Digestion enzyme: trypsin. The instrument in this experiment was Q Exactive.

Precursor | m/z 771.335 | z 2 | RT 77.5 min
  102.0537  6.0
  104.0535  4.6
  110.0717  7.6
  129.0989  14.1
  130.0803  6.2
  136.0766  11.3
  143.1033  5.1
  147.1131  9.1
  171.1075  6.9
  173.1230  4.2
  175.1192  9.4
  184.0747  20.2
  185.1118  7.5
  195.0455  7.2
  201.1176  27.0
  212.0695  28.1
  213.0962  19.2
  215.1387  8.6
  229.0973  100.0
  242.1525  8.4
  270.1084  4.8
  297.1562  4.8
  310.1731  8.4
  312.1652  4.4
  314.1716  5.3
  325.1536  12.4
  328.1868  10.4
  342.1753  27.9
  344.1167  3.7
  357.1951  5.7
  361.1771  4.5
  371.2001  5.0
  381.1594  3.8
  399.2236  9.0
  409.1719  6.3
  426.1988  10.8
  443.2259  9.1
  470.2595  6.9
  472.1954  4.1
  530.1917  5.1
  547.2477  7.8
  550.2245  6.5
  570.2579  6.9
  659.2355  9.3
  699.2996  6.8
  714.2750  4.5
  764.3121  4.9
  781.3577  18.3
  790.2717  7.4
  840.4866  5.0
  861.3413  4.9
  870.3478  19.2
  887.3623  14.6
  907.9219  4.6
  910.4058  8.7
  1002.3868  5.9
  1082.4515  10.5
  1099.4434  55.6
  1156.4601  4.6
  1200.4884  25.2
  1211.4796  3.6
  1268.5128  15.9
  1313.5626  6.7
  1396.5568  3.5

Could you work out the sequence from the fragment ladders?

Precursor (2+) at m/z 771.335: neutral mass 1540.655 Da.

Starting from water plus a proton (19.018), the y series reads from the C-terminus:
y1 147.1131: +128.0953 = K
y2 310.1731: +163.0600 = Y
y4 570.2579: +260.0848 = a gap consistent with E + M
y5 699.2996: +129.0417 = E
y7 887.3623: +188.0627 = a gap consistent with G + M, or S + T
y8 1002.3868: +115.0245 = D
y9 1099.4434: +97.0566 = P
y10 1200.4884: +101.0450 = T
y11 1313.5626: +113.0742 = L/I
The whole peptide (MH+) lies 228.10 above the last y ion, matching a gap consistent with D + L/I, or E + V, or M + P, or N + N

Stepping through the b ions from the N-terminus, beginning from a proton (1.007):
b 342.1753: +341.1680 = a gap of unknown composition
b 443.2259: +101.0506 = T

Result: [gap 228.10]LTPD[gap 188.0627]E[gap 260.0848]YK, incomplete where a mass is shown. Leu and Ile weigh the same, so both are written L.

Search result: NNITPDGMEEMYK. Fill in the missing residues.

NN weighs 228.086, for the gap of 228.10.
GM weighs 188.062, for the gap of 188.0627.
EM weighs 260.083, for the gap of 260.0848.
The whole peptide comes to 1540.654 Da, against 1540.655 measured.

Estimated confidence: confident
Labelled peaks:
mz,ion
102.0537,E immonium
104.0535,M immonium
136.0766,Y immonium
147.1131,y1
212.0695,b2-NH3
215.1387,internal IT
270.1084,internal PDG
310.1731,y2
325.1536,b3-NH3
342.1753,b3
426.1988,b4-NH3
443.2259,b4
530.1917,internal PDGME
550.2245,y9++
570.2579,y4
659.2355,internal PDGMEE
699.2996,y5
870.3478,y7-NH3
887.3623,y7
1002.3868,y8
1099.4434,y9
1200.4884,y10
1313.5626,y11